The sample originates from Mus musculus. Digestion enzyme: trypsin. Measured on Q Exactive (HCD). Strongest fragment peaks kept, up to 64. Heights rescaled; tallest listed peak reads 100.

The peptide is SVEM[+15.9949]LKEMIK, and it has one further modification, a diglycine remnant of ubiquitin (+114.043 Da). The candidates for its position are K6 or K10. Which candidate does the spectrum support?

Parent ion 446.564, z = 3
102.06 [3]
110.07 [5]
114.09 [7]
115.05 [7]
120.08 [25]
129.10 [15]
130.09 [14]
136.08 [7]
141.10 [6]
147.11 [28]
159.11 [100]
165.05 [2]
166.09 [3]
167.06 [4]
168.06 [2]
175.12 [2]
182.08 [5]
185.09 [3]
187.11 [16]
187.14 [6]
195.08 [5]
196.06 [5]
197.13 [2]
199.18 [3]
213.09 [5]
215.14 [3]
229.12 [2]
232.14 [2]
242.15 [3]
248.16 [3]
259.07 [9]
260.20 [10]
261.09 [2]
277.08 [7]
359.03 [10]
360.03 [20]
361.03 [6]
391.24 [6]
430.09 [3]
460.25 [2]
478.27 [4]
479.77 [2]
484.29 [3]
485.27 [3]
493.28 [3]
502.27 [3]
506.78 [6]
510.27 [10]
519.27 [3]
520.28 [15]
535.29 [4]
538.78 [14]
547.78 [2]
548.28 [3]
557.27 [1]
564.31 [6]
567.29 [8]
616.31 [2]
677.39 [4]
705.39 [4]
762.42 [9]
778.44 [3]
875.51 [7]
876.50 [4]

The modification is on K6: SVEM[+15.9949]LK[+114.0429]EMIK. K6 fits y1 at 147.11, y2 at 260.20 and y4 at 520.28; the alternative, K10, fails to.

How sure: confident
Labelled peaks: 147.11 y1, 260.20 y2, 391.24 y3, 520.28 y4, 762.42 y5, 875.51 y6, 187.11 b2, 129.10 y1-H2O, 130.09 y1-NH3, 502.27 y4-H2O, 567.29 y8-H2O^2, 159.11 a2, 229.12 internal-VE, 259.07 internal-EM[+15.9949]-H2O, 261.09 internal-EM, 277.08 internal-EM[+15.9949], 485.27 internal-LK[+114.0429]E, 616.31 internal-LK[+114.0429]EM, 102.06 imm(E)